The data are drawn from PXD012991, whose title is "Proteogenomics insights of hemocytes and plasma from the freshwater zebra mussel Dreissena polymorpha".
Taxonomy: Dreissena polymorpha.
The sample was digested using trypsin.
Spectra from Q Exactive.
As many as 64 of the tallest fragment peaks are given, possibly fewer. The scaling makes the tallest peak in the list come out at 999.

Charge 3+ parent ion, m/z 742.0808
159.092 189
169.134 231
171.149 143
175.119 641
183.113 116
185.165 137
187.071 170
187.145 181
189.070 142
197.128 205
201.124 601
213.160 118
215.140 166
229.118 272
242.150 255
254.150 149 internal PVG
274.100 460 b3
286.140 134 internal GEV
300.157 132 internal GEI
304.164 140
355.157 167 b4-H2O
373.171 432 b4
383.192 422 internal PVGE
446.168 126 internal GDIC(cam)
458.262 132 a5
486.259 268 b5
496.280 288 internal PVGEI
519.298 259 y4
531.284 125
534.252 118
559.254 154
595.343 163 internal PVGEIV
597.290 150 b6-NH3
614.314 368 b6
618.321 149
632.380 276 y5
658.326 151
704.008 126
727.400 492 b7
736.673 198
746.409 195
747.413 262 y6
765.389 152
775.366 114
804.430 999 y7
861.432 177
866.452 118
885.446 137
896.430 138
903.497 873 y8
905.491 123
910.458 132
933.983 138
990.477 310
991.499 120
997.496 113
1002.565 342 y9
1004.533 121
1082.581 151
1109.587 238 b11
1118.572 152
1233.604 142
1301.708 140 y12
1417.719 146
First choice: SGEVIQIPVGEIVVGDIC(cam)LVK, 0.99
Monoisotopic mass: 2223.2185 Da | Precursor mass error: +0.9 ppm | Share of listed intensity explained: 50% | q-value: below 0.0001 | Protein match: Cation-transporting P-type ATPase N-terminal domain-containing protein (DPMN_121501, A0A9D4JTL6) | Protein positions: 312-332 | Taxon: Dreissena polymorpha | Observed mass: 2223.221 Da | Order not shown by the fragments: S1-E3, P8-V9, G10-E11, C18-K21